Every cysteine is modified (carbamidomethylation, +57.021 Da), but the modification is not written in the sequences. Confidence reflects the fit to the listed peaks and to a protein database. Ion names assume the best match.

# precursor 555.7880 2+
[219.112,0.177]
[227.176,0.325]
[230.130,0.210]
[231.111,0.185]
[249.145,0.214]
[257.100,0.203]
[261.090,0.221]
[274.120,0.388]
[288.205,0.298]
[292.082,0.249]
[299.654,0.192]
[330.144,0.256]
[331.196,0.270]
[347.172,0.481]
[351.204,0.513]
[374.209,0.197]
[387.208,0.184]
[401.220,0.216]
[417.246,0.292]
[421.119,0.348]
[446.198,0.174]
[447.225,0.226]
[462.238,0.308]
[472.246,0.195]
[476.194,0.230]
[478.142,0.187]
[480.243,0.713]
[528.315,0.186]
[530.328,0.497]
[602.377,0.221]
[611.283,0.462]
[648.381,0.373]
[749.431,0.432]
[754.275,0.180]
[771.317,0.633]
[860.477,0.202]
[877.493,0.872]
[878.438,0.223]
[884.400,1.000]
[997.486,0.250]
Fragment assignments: 351.20 y3, 480.24 y4, 611.28 y5, 771.32 y6, 884.40 y7, 997.49 y8, 227.18 b2, 462.24 y4-H2O, 387.21 LLC internal, 421.12 CME internal, 478.14 CMEG internal
Peptide: ILLCMEGFK
Confidence: very strong
PTMs: only the fixed ones | Formula: C50H83N11O13S2 | Calculated monoisotopic mass: 1109.5613 Da | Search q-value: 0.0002

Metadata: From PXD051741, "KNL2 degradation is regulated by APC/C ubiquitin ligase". The specimen is from Arabidopsis thaliana. GS-tagged KNL2 was affinity-purified on IgG magnetic beads from PSB-D cell extracts, separated by SDS-PAGE, and the gel lanes were sliced and digested in-gel with trypsin. Peptides were run on a C18 nanoLC coupled to a maXis plus UHR-QTOF with DDA and CID. Sample details: extract: IgG bead affinity purification, in-gel tryptic digest. Protease: trypsin. Instrument used: maXis.